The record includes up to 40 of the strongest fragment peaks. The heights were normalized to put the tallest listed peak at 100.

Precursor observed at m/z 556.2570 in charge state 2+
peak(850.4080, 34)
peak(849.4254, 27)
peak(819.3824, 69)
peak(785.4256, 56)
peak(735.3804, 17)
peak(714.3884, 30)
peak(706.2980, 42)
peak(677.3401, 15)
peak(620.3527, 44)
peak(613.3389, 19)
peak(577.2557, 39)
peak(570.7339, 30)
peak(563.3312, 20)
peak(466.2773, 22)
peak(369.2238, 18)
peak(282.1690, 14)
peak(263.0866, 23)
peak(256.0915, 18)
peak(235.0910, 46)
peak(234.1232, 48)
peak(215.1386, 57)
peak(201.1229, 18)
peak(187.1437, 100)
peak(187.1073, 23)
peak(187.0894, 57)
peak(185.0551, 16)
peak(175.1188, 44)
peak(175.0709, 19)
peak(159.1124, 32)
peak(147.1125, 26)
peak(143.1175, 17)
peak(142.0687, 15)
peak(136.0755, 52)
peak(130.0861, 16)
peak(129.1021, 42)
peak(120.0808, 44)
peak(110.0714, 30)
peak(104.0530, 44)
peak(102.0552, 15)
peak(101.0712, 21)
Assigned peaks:
175.12  y1 +R
677.34  y6
849.43  y8 +AT
263.09  b2 +MM
613.34  y6-CH4SO
714.39  y7-CH4SO
785.43  y8-CH4SO
235.09  a2
104.05  imm M
Assignment: MMATGM(+15.99)NIAR
Confidence: highly likely, 90%
Modifications: oxidation on M6; Elemental formula: C43H78N14O14S3; Calculated monoisotopic mass: 1110.4984 Da; Share of listed intensity explained: 23%; Bond coverage: 3 of 9; Protein: Pyruvate kinase (Pyk, O62619); Residues: 67-76; Organism: Drosophila melanogaster; Order not shown by the fragments: A3-T4, G5-A9

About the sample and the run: Biological source: Drosophila melanogaster. Enzyme used for proteolysis: trypsin. Spectra were acquired by HCD fragmentation; the instrument was Q Exactive.